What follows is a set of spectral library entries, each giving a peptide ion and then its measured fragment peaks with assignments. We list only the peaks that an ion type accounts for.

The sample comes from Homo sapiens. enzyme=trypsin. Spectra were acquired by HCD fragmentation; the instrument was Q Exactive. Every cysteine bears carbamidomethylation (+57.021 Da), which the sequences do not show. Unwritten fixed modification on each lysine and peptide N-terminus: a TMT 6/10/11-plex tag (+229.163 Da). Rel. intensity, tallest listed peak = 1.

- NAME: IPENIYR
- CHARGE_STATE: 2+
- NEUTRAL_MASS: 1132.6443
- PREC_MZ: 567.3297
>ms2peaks
230.170(1.000) [intact tag];791.406(0.843) [y6+];343.255(0.478) [b1+];315.260(0.428) [a1+];
683.394(0.413) [b4+];175.119(0.345) [y1+];341.146(0.288) [int(PEN)];565.310(0.204) [y4+];
136.076(0.180) [immonium Y];569.351(0.155) [b3+];454.230(0.144) [int(PENI)];796.478(0.131) [b5+];
321.156(0.129) [y2-NH3+];774.380(0.112) [y6-NH3+];227.103(0.074) [int(PE)];158.092(0.073) [y1-NH3+];
768.483(0.071) [a5+];548.283(0.060) [y4-NH3+];338.183(0.052) [y2+];655.399(0.047) [a4+];
694.353(0.039) [y5+];617.293(0.035) [int(PENIY)];200.140(0.035) [int(NI-CO)];451.267(0.032) [y3+];
199.108(0.026) [int(PE-CO)];112.087(0.025) [immonium R-NH3];228.134(0.025) [int(NI)]
ID confidence: 99%

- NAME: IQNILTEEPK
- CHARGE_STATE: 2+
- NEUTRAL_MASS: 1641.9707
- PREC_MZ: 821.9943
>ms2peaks
230.170(1.000) [intact tag];473.329(0.692) [y2+];585.358(0.412) [b3+];343.255(0.387) [b1+];
315.259(0.271) [a1+];471.314(0.220) [b2+];376.276(0.201) [y1+];698.442(0.198) [b4+];
670.447(0.132) [a4+];811.526(0.126) [b5+];833.466(0.099) [y5+ iso1];832.462(0.097) [y5+];
584.362(0.087) [y3-H2O+];602.373(0.084) [y3+];557.362(0.075) [a3+];945.548(0.073) [y6+];
1170.659(0.065) [b8+];1041.618(0.058) [b7+];243.109(0.056) [int(QN)];912.573(0.052) [b6+];
731.415(0.047) [y4+];443.318(0.038) [a2+];356.193(0.033) [int(QNI)];1023.606(0.030) [b7-H2O+];
228.134(0.027) [int(NI)];894.565(0.025) [b6-H2O+];713.404(0.025) [y4-H2O+]
ID confidence: 99%